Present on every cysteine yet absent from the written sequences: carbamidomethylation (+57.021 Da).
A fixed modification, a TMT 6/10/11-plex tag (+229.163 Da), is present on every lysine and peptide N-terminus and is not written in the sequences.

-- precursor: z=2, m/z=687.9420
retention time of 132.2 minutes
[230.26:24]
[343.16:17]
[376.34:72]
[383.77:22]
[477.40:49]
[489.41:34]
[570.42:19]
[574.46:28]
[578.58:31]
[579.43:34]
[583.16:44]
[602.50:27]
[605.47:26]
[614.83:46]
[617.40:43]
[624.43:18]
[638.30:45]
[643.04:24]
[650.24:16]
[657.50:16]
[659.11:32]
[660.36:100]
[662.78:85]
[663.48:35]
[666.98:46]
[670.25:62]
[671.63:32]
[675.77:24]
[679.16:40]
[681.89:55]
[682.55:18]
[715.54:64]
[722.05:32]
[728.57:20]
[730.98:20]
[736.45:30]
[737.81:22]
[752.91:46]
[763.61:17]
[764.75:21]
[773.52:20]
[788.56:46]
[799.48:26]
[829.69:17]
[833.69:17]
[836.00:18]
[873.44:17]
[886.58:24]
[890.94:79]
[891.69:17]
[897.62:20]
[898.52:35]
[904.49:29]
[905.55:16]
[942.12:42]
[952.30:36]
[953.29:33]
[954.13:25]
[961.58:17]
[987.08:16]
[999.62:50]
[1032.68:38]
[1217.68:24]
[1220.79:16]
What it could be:
- IAMDLILK 99%
Formula: C58[13C]8H117N11[15N]2O15S
Calculated monoisotopic mass: 1373.8722 Da
Explained intensity: 24%
From protein: Structural maintenance of chromosomes protein 6 (SMC6, Q96SB8)
Location: 1028-1035
Taxon: Homo sapiens
Order not fixed by the main ion series: M3-D4
Annotation: y1+ +K = 376.34, y2+ +L = 489.41, y3+ +I = 602.50, y4+ +L = 715.54, y6+ +MD = 961.58, y7+ +A = 1032.68, b1+ +I = 343.16, b4+ +AMD = 660.36, b5+ +L = 773.52, b6+ +I = 886.58, b7+ +L = 999.62, precursor-H2O++ = 679.16

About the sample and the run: The biological source of the sample is Homo sapiens. The digesting enzyme was trypsin. MS/MS on Orbitrap Fusion Lumos, fragmentation by CID. MS2 resolution: low (0.5 m/z tolerance).